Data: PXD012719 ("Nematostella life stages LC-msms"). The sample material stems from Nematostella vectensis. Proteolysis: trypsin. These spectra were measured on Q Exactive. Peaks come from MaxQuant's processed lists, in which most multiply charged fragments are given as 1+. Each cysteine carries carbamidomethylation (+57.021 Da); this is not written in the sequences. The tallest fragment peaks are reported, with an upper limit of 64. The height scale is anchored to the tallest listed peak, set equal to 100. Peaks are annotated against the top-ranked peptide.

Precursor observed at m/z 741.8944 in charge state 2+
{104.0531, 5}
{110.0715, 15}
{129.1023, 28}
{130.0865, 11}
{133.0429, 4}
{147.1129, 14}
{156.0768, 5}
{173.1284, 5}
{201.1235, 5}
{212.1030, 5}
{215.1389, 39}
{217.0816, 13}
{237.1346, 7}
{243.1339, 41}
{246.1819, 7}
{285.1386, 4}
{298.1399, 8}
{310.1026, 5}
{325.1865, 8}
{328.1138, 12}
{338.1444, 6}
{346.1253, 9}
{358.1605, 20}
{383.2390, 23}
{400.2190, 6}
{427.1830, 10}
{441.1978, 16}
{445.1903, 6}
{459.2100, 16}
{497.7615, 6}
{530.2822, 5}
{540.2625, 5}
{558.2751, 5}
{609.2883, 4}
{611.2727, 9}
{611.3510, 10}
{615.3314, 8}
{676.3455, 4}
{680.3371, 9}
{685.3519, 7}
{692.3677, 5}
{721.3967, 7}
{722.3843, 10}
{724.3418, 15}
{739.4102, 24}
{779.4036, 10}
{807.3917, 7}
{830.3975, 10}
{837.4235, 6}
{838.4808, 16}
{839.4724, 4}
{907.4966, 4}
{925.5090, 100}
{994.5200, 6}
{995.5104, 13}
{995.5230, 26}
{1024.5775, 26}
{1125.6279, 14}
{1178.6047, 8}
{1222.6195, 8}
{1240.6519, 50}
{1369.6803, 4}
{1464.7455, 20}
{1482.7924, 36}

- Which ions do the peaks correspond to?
  147.11 = y1 | 246.18 = y2 | 383.24 = y3 | 611.35 = y5 | 739.41 = y6 | 838.48 = y7 | 925.51 = y8 | 1024.58 = y9 | 1125.63 = y10 | 1240.65 = y11 | 685.35 = y12++ | 243.13 = b2 | 358.16 = b3 | 459.21 = b4 | 558.28 = b5 | 129.10 = y1-H2O | 130.09 = y1-NH3 | 721.40 = y6-H2O | 722.38 = y6-NH3 | 907.50 = y8-H2O | 676.35 = y12-H2O++ | 441.20 = b4-H2O | 540.26 = b5-H2O | 215.14 = a2 | 530.28 = a5 | 173.13 = internal-TV-CO | 201.12 = internal-TV | 217.08 = internal-DT | 237.13 = internal-HV | 328.11 = internal-EDT-H2O | 346.13 = internal-EDT | 445.19 = internal-EDTV | 110.07 = imm(H)

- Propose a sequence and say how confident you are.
  IEDTVSVQLDHVK (firm, 99%)

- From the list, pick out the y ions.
  y1, y2, y3, y5, y6, y7, y8, y9, y10, y11 and y12.

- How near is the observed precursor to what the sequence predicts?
  The calculated m/z is 741.8936, so the error is +1.1 ppm.

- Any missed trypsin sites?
  Missed cleavages: none.